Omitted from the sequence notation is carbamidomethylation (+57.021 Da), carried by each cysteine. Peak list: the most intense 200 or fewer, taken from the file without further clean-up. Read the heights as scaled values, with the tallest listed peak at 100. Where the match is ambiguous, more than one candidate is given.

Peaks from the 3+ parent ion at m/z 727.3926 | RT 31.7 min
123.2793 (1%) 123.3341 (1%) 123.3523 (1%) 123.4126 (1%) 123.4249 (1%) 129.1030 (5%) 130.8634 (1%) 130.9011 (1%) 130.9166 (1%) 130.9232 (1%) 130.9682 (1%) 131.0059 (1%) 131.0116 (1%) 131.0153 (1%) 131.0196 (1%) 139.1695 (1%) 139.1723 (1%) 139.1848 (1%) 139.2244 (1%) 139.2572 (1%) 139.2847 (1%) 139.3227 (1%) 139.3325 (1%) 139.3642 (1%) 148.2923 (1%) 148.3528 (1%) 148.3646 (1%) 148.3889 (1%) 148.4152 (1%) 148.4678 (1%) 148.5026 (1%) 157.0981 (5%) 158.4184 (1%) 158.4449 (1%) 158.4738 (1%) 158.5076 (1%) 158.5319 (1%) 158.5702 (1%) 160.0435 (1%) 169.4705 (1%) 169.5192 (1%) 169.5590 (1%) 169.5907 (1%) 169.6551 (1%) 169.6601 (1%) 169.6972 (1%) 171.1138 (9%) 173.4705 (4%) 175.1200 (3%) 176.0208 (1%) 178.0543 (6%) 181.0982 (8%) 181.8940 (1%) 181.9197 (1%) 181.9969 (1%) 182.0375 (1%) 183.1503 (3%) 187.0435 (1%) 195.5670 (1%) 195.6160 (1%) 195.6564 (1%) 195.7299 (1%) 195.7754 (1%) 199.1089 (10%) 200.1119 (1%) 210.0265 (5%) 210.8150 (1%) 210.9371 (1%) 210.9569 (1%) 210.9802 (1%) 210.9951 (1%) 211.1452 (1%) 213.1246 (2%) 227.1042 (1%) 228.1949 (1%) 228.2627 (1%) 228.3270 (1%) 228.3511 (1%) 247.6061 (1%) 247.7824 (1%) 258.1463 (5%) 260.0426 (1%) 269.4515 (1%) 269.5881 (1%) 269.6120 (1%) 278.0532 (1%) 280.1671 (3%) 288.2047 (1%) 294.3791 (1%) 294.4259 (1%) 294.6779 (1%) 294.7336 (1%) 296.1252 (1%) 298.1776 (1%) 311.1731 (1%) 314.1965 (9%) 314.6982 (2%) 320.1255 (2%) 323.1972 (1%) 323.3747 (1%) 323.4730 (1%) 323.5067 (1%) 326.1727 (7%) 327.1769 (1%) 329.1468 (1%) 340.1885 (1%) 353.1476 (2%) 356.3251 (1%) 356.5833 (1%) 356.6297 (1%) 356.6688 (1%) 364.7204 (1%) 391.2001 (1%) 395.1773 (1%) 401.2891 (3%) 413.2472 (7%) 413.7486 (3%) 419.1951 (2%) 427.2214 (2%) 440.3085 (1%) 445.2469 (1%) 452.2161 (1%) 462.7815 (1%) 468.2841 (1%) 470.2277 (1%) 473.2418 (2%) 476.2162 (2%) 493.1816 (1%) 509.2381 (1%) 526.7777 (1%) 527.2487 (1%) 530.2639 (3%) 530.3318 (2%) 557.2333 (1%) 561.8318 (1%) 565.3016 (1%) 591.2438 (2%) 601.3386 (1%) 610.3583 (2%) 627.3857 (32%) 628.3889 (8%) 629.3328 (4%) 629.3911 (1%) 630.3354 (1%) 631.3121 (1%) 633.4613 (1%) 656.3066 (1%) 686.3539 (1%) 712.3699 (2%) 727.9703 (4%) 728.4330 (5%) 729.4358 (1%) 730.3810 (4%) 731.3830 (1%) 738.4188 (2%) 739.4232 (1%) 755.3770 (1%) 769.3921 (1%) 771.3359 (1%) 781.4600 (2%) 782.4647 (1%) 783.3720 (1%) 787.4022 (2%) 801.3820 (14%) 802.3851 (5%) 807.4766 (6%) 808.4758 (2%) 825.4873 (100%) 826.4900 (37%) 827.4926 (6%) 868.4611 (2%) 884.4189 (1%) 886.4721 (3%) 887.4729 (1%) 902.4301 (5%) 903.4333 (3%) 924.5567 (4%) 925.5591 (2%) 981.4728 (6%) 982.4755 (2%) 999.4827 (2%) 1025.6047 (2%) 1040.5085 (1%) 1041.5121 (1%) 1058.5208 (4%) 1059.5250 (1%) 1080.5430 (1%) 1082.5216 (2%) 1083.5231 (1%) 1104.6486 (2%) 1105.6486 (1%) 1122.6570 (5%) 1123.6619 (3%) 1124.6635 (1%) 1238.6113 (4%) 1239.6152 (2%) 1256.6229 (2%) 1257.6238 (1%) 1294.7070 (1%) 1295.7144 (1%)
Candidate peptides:
1. GVTPIDFGVGDPTVPTPEIIR | very high
Formula: C99H158N24O31; Monoisotopic mass: 2179.1525 Da; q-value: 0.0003; Taxon: Kuenenia stuttgartiensis; Measured neutral mass: 2179.156 Da; Specificity: one end was not made by the enzyme; Order not fixed by the main ion series: G1-V2, P4-I5, D6-F7, G10-D11
Peaks accounted for: y1 175.1200, y2 288.2047, y3 401.2891, y4 530.3318, y5 627.3857, y5^2 314.1965, y6^2 364.7204, y7 825.4873, y7^2 413.2472, y8 924.5567, y8^2 462.7815, y9 1025.6047, y10 1122.6570, y10^2 561.8318, y12 1294.7070, b2 157.0981, b3 258.1463, b5 468.2841, b7 730.3810, b8 787.4022, b9 886.4721, b11 1058.5208, b13 1256.6229, y5-NH3 610.3583, y7-H2O 807.4766, y10-H2O 1104.6486, b6-H2O 565.3016, b7-H2O 712.3699, b8-H2O 769.3921, b9-H2O 868.4611, b11-H2O 1040.5085, b13-H2O 1238.6113, a2 129.1030, internal TP-CO 171.1138, internal TP-H2O 181.0982, internal PI-CO 183.1503, internal TP 199.1089, internal PI 211.1452, internal PE 227.1042, internal VTP-H2O 280.1671, internal VTP 298.1776, internal DFG 320.1255, internal PID 326.1727, internal GVGD 329.1468, internal PEI 340.1885, internal DFGV 419.1951, internal TPID 427.2214, internal PIDF 473.2418, internal PIDFG 530.2639, internal PIDFGV 629.3328, internal TP 13C 200.1119, y5^2 13C 314.6982, internal PID 13C 327.1769, y7^2 13C 413.7486, y5 13C 628.3889, y5 13C2 629.3911, internal PIDFGV 13C 630.3354, b7 13C 731.3830, y7-H2O 13C 808.4758, y7 13C 826.4900, y7 13C2 827.4926, b9 13C 887.4729, y8 13C 925.5591, b11-H2O 13C 1041.5121, b11 13C 1059.5250, y10-H2O 13C 1105.6486, y10 13C 1123.6619, y10 13C2 1124.6635, b13-H2O 13C 1239.6152, b13 13C 1257.6238, y12 13C 1295.7144

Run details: The sample derives from Candidatus Kuenenia stuttgartensis. Experimental condition: run type: fraction series; strain: CSTR1; material: cell extract; extract: size exclusion fraction F17 (0.5 mL); fraction: F17. Digest: trypsin. Tandem mass spectra were obtained on Orbitrap Fusion by means of HCD fragmentation.